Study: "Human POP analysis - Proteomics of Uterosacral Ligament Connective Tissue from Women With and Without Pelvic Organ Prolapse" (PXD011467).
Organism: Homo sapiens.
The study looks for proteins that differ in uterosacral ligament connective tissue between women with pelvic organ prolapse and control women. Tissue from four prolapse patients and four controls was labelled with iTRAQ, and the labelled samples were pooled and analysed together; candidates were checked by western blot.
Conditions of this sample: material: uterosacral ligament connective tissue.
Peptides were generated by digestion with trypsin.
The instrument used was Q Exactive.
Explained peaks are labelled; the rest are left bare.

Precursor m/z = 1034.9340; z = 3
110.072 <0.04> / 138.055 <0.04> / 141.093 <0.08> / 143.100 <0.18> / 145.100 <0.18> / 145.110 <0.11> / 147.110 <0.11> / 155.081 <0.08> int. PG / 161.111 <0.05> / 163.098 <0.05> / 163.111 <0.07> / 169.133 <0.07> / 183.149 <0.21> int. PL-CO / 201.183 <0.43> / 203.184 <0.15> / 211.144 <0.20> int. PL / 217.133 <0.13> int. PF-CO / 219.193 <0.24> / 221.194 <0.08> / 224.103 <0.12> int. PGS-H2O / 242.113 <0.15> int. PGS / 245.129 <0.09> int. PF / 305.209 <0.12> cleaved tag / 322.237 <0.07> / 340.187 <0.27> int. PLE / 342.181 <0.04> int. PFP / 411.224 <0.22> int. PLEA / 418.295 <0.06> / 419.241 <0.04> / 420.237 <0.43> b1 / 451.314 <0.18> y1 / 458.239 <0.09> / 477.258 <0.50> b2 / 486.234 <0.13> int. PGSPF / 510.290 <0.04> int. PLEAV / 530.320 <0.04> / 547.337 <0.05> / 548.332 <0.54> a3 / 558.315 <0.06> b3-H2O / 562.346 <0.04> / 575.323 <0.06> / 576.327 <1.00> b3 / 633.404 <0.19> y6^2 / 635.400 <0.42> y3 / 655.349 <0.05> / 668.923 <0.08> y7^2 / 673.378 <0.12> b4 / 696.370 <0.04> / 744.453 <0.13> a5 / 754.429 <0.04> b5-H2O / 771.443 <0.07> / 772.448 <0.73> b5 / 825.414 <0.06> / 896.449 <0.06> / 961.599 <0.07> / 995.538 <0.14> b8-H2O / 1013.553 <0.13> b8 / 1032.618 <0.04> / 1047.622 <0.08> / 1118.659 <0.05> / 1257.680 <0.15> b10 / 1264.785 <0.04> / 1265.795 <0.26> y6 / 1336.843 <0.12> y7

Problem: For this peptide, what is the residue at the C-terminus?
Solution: Lysine, K.

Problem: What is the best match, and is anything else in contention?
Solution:
1. (itraq8)-DGVPVPGSPFPLEAVAPTK(itraq8)PSK(itraq8) (confident, 99%)